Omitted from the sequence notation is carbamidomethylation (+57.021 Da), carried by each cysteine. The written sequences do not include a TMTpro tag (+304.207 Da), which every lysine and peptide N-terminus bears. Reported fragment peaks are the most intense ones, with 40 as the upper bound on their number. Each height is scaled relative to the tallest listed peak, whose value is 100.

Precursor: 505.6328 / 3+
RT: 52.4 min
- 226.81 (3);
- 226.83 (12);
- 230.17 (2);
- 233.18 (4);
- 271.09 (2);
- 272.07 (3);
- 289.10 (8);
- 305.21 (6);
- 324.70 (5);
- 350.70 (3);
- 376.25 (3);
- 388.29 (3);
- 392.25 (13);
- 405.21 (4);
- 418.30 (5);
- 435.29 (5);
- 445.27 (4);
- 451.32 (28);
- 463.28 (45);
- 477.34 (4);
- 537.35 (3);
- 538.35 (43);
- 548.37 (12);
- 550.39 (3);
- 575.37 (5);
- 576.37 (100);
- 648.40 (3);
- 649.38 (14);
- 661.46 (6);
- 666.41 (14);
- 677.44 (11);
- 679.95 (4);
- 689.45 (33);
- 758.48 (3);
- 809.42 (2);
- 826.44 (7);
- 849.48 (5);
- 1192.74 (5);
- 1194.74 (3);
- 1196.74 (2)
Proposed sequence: SALICQSK [0.99]
Modifications: only the fixed ones
Molecular formula: C53[13C]14H117N13[15N]4O19S
Calculated mass: 1513.8783 Da
Error: -1.2 ppm
Share of listed intensity explained: 81%
Backbone bonds with an ion: 7 of 7
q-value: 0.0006
Source protein: DNA-directed RNA polymerase subunit beta' (rpoC, Q6MJ10)
Species: Bdellovibrio bacteriovorus
Precursor neutral mass: 1513.877 Da
Stretches of unproven order: none
Ions assigned:
y1: 451.32
y2: 538.35
y3: 666.41
y4: 826.44
b1: 392.25
b2: 463.28
b3: 576.37
b4: 689.45
b5: 849.48
y3-H2O: 648.40
y3-NH3: 649.38
y3-H2O 2+: 324.70
y4-NH3: 809.42
y4-NH3 2+: 405.21
b2-H2O: 445.27
a2: 435.29
a3: 548.37
a4: 661.46
CQ internal: 289.10
intact tag: 305.21

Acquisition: Organism of origin: Bdellovibrio bacteriovorus HD100. The sample: strain: HD100 and K-12 MG1655; material: cell pellet; genotype: wild type; medium: Ca/HEPES buffer. Protease used: trypsin. Spectra were acquired on Orbitrap Fusion Lumos.